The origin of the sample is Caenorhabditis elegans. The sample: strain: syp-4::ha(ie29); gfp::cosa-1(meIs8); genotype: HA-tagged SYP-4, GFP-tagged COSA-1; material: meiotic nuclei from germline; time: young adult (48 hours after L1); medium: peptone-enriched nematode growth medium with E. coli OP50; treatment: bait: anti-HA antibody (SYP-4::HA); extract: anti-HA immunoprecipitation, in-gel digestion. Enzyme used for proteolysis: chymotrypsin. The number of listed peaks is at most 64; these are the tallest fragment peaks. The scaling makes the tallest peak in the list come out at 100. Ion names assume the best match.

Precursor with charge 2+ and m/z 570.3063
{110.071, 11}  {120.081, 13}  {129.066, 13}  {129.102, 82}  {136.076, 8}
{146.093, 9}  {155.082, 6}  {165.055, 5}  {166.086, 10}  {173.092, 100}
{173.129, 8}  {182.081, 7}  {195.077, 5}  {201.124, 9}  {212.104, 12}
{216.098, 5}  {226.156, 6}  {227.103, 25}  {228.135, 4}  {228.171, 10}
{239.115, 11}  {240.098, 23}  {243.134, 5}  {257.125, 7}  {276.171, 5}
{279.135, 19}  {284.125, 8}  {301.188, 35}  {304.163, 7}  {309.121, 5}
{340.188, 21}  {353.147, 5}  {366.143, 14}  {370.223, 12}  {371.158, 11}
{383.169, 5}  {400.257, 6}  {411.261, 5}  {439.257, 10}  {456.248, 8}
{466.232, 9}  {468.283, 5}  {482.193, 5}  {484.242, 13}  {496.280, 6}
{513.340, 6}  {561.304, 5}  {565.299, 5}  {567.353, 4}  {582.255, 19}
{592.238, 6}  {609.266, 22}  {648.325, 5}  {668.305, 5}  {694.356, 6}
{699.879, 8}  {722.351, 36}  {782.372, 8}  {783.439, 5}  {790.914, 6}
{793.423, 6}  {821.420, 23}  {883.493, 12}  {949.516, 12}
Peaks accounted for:
173.092 y2
301.188 y3
400.257 y4
513.340 y5
370.223 y7(2+)
883.493 y9
257.125 b2
155.082 y2-H2O
239.115 b2-H2O
240.098 b2-NH3
383.169 b4-H2O
609.266 b6-H2O
722.351 b7-H2O
821.420 b8-H2O
949.516 b9-H2O
561.304 prec-H2O(2+)
284.125 int(GPE)
340.188 int(PEL)
371.158 int(SGPE)
439.257 int(PELV)
567.353 int(PELVK)
Putative peptide: QQSGPELVKPG [near certain, 99%]
PTMs: none
Molecular formula: C49H82N14O17
Calculated monoisotopic mass: 1138.5982 Da
Intensity explained: 47%
Termini: one end was not made by the enzyme
Order taken from the database: S3-G4, P5-E6, P10-G11